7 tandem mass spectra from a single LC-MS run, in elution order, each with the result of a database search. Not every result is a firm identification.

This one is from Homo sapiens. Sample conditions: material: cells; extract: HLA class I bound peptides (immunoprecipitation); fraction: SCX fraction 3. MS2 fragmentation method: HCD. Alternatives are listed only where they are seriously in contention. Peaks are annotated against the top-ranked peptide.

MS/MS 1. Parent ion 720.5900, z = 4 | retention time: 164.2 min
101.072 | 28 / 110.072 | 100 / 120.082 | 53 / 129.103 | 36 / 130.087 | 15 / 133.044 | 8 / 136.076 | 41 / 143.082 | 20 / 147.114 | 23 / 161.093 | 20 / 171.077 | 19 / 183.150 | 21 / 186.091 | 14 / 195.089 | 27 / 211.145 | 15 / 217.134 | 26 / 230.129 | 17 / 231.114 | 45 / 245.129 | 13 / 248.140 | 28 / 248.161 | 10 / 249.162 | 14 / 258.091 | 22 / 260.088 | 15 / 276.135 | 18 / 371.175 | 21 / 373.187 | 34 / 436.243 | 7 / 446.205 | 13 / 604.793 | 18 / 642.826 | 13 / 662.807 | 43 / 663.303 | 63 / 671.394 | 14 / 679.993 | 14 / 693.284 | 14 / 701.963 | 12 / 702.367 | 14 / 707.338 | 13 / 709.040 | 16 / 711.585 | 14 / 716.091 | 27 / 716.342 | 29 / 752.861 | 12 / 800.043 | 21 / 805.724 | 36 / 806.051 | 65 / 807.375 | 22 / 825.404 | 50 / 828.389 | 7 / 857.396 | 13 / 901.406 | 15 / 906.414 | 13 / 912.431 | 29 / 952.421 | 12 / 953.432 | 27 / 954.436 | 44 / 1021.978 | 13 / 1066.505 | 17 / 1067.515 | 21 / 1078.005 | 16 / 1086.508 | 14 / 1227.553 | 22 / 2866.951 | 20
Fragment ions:
y1: 147.114
y2: 248.161
y4: 436.243
y7: 825.404
y8: 912.431
y13++: 752.861
y15++: 901.406
y17++: 1021.978
y18++: 1086.508
y20+++: 806.051
b2: 276.135
y1-H2O: 129.103
y1-NH3: 130.087
y18-NH3++: 1078.005
b4-H2O: 446.205
b14-H2O++: 857.396
b18-H2O++: 1067.515
a1: 101.072
a2: 248.140
precursor-H2O++++: 716.091
precursor-NH3++++: 716.342
int. PF-CO: 217.134
int. PF: 245.129
immonium H: 110.072
immonium F: 120.082
immonium C(cam): 133.044
immonium Y: 136.076
Assignment: QFSTPFQ[+0.9840]LQC[+57.0215]HLENVHSPYESTTK
P(correct): 0.75
Not ruled out: QFSTPFQLQ[+0.9840]C[+57.0215]HLENVHSPYESTTK (0.10); QFSTPFQLQC[+57.0215]HLENVHSPYESTTK with an M+1 precursor (0.05)
From protein: Pogo transposable element with ZNF domain (POGZ, Q7Z3K3)
Organism: Homo sapiens
Precursor neutral mass: 2878.331 Da

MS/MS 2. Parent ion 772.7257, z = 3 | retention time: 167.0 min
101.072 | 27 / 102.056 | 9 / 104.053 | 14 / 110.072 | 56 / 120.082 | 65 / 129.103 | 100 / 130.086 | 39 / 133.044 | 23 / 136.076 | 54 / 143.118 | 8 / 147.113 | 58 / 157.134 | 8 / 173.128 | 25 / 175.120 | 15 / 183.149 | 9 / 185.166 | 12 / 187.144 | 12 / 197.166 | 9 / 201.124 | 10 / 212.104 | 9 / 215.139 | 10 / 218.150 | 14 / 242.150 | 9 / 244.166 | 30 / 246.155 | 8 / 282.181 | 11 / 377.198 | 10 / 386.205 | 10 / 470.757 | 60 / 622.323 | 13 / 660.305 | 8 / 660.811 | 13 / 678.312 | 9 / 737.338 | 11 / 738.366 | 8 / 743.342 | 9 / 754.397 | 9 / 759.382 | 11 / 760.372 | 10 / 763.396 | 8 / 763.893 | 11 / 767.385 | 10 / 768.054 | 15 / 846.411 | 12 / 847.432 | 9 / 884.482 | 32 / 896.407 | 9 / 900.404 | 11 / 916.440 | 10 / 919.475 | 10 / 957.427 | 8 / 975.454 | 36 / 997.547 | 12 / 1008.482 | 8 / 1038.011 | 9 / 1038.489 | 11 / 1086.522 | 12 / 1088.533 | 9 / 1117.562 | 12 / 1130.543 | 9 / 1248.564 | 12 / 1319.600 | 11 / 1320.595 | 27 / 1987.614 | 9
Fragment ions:
y1: 147.113
y2: 218.150
y5: 622.323
y6: 759.382
y7: 846.411
y8: 975.454
y9: 1088.533
y10: 1248.564
y11: 1319.600
y11++: 660.305
y18++: 1038.011
b7++: 386.205
b8: 884.482
y1-H2O: 129.103
y1-NH3: 130.086
y2-NH3: 201.124
y8-H2O: 957.427
b7-H2O++: 377.198
immonium Q: 101.072
immonium E: 102.056
immonium H: 110.072
immonium F: 120.082
immonium C(cam): 133.044
y11++ M+1: 660.811
Assignment: KIDGQQTIIAC[+57.0215]IESHQFQ[+0.9840]AK
P(correct): 0.60
Not ruled out: KIDGQQTIIAC[+57.0215]IESHQ[+0.9840]FQAK (0.40)
From protein: F-actin-capping protein subunit alpha-2 (CAPZA2, P47755)
Organism: Homo sapiens
Precursor neutral mass: 2315.155 Da

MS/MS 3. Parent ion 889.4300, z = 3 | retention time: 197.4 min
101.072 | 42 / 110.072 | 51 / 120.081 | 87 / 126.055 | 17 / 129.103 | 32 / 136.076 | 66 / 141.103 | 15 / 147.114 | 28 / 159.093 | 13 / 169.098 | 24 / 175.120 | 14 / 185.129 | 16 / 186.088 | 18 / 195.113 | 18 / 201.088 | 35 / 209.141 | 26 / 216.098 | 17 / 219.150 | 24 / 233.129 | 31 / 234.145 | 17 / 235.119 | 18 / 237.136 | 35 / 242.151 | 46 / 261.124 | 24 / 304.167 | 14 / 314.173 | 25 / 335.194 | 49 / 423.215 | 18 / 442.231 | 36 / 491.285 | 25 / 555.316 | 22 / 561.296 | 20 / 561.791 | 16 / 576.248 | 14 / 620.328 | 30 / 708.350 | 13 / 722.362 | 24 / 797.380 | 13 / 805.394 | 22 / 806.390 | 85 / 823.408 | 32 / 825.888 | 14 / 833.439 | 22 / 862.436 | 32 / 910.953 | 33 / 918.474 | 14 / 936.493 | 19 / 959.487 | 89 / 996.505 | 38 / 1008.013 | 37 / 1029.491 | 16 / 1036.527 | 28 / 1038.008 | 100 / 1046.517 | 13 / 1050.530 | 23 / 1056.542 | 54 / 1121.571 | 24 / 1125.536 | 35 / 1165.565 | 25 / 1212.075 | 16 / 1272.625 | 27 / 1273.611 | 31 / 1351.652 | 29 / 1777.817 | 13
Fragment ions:
y1: 147.114
y2: 234.145
y3: 335.194
y5: 491.285
y6: 620.328
y8: 833.439
y9: 996.505
y10: 1125.536
y11: 1272.625
b2: 237.136
b3: 423.215
b6: 722.362
b7: 823.408
b8: 936.493
b9: 1050.530
b10: 1121.571
b10++: 561.296
y1-H2O: 129.103
y3-H2O++: 159.093
b7-H2O: 805.394
b8-H2O: 918.474
a2: 209.141
int. AGS: 216.098
immonium H: 110.072
immonium F: 120.081
immonium Y: 136.076
Assignment: HVWLGETINAGSQ[+0.9840]FEYNVEGVTSK
P(correct): 0.85
Not ruled out: HVWLGETINAGSQFEYNVEGVTSK with an M+1 precursor (0.15)
Mods: deamidation on Q13
From protein: Collagen alpha-2(I) chain (COL1A2, P08123)
Organism: Homo sapiens
Precursor neutral mass: 2665.268 Da

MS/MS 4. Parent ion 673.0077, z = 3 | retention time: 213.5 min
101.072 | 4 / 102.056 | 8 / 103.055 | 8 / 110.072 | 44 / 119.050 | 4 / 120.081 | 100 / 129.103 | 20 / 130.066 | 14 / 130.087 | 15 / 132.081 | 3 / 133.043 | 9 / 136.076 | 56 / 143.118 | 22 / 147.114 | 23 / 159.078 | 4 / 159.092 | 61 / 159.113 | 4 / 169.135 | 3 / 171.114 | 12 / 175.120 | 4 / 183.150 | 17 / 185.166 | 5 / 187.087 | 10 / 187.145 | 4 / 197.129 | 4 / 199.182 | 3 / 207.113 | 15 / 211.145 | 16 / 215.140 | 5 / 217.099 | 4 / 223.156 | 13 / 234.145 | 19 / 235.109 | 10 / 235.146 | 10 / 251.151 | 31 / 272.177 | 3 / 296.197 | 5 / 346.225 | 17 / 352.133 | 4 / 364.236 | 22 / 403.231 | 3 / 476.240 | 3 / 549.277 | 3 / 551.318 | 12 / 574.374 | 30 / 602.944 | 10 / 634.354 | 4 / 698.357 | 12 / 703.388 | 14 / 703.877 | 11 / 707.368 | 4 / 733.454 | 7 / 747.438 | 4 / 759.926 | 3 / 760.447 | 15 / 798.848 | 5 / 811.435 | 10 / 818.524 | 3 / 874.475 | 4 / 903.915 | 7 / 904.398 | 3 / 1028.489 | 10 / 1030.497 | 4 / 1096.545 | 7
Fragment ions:
y1: 147.114
y2: 234.145
y5: 551.318
y6: 698.357
y7: 811.435
y9: 1028.489
b2: 251.151
b3: 364.236
b5: 574.374
b6: 760.447
y1-H2O: 129.103
y1-NH3: 130.087
y6-CH4SO: 634.354
y7-CH4SO: 747.438
b3-H2O: 346.225
a2: 223.156
int. LP-CO: 183.150
int. LP: 211.145
int. M[+15.9949]GF: 352.133
immonium H: 110.072
immonium F: 120.081
immonium C(cam): 133.043
immonium W: 159.092
Assignment: HLLPLWNDGC[+57.0215]IM[+15.9949]GFISK
P(correct): 0.99
Mods: carbamidomethylation on C10 and oxidation on M12
From protein: Signal transducer and activator of transcription 1-alpha/beta (STAT1, P42224)
Organism: Homo sapiens
Precursor neutral mass: 2016.001 Da

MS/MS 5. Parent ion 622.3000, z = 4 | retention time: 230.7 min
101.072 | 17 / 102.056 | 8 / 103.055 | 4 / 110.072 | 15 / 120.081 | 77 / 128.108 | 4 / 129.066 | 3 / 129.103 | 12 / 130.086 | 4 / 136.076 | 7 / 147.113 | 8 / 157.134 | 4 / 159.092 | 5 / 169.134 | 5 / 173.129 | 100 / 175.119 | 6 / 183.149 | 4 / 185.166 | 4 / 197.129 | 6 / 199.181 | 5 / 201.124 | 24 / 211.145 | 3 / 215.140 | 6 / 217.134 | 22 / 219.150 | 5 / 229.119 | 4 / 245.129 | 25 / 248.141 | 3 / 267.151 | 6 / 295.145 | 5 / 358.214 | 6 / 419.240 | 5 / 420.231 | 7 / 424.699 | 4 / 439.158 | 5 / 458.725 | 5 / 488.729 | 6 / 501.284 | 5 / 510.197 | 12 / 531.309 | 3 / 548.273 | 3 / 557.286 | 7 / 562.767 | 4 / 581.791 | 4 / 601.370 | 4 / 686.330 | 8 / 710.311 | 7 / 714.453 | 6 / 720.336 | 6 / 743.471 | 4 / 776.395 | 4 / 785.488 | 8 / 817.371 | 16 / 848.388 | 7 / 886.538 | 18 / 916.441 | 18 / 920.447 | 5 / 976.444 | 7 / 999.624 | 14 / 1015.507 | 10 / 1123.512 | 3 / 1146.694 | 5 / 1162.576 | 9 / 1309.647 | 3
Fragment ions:
y1: 147.113
y3: 420.231
y4: 557.286
y5: 686.330
y6: 817.371
y7: 916.441
y7++: 458.725
y8: 1015.507
y9: 1162.576
y9++: 581.791
y10: 1309.647
b2: 201.124
b7: 710.311
b9: 920.447
y1-H2O: 129.103
y1-NH3: 130.086
a2: 173.129
int. PL-CO: 183.149
int. PL: 211.145
int. LD: 229.119
int. FF-CO: 267.151
int. FF: 295.145
int. HAPL: 419.240
int. DADH: 439.158
immonium Q: 101.072
immonium E: 102.056
immonium H: 110.072
immonium F: 120.081
Assignment: SLDADHAPLQQ[+0.9840]FFVVMEHC[+57.0215]LK
P(correct): 0.40
Not ruled out: SLDADHAPLQ[+0.9840]QFFVVMEHC[+57.0215]LK (0.40); SLDADHAPLQQFFVVMEHC[+57.0215]LK with an M+1 precursor (0.15)
From protein: RUN and FYVE domain-containing protein 1 (RUFY1, Q96T51)
Organism: Homo sapiens
Precursor neutral mass: 2485.171 Da
Apparently also in the isolation window: PFLTALVDIVR/2 at m/z 622.37, with y1 175.119, b2 245.129, b3 358.214, y5 601.370, y6 714.453, y7 785.488, y8 886.538, y9 999.624, y10 1146.694

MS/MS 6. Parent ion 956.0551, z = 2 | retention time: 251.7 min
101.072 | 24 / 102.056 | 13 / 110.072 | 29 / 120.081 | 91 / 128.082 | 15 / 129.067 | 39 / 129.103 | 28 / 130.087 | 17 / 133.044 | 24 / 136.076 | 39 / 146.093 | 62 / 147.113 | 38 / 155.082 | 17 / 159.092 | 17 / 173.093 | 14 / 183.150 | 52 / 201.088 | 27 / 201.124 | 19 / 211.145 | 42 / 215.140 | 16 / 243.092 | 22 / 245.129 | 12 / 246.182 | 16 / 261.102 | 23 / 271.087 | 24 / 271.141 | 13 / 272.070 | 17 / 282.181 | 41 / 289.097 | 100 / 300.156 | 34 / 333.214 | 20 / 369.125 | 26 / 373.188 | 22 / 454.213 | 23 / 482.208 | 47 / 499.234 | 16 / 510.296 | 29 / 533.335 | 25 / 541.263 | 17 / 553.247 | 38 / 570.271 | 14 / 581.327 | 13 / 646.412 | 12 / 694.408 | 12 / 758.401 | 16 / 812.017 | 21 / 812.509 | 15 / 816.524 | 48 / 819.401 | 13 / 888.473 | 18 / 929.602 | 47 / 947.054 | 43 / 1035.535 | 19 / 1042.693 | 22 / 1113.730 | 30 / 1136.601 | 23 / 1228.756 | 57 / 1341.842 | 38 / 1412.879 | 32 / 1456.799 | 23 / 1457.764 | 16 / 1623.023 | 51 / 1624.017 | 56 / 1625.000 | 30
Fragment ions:
y1: 147.113
y2: 246.182
y3: 333.214
y5: 533.335
y6: 646.412
y8: 816.524
y9: 929.602
y10: 1042.693
y11: 1113.730
y12: 1228.756
y13: 1341.842
y14: 1412.879
y16: 1623.023
y16++: 812.017
b2: 289.097
b4: 499.234
b5: 570.271
y1-H2O: 129.103
y1-NH3: 130.087
b2-H2O: 271.087
b2-NH3: 272.070
b3-NH3: 369.125
b4-NH3: 482.208
b5-NH3: 553.247
a1: 101.072
a2: 261.102
precursor-H2O++: 947.054
int. PL-CO: 183.150
int. LS: 201.124
int. PL: 211.145
int. PLA: 282.181
int. ALD: 300.156
int. PLALD: 510.296
immonium C(cam): 133.044
y16 M+1: 1624.017
Assignment: QC[+57.0215]PLALDAILGLLSLSVK
P(correct): 0.99
Mods: carbamidomethylation on C2
From protein: Anaphase-promoting complex subunit 7 (ANAPC7, Q9UJX3)
Organism: Homo sapiens
Precursor neutral mass: 1910.096 Da

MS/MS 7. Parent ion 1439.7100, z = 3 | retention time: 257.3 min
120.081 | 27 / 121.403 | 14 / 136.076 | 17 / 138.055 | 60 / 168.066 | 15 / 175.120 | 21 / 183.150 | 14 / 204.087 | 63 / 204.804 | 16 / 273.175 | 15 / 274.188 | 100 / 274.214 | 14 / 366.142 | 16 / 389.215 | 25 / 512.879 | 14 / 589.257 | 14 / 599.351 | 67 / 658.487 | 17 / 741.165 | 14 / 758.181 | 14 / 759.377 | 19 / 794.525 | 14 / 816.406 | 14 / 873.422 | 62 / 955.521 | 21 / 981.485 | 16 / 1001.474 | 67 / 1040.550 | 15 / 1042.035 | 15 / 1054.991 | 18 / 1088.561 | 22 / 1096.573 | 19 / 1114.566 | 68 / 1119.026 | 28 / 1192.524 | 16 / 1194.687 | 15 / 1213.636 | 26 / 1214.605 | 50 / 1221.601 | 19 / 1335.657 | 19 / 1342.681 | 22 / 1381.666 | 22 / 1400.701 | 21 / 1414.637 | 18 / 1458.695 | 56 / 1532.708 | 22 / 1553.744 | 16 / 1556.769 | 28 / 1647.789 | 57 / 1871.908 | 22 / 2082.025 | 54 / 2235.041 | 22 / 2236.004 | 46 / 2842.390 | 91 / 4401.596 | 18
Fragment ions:
y1: 175.120
y2: 274.188
y3: 389.215
y5: 599.351
y6: 759.377
y7: 873.422
y8: 1001.474
y9: 1114.566
y10: 1213.636
y11: 1342.681
y13: 1556.769
y16: 1871.908
y18: 2082.025
y23++: 1335.657
b9: 1088.561
b19: 2235.041
y9-H2O: 1096.573
b21-NH3++: 1214.605
b25-NH3: 2842.390
int. PDFTQ: 589.257
immonium F: 120.081
Assignment: FLGPEIFFHPEFANPDFTQPISEVVDEVIQNC[+57.0215]PIDVR with an M+1 precursor
P(correct): 0.50
Not ruled out: FLGPEIFFHPEFAN[+0.9840]PDFTQPISEVVDEVIQNC[+57.0215]PIDVR (0.35)
From protein: Actin-related protein 3 (ACTR3, P61158)
Organism: Homo sapiens
Precursor neutral mass: 4316.108 Da (M+1 peak)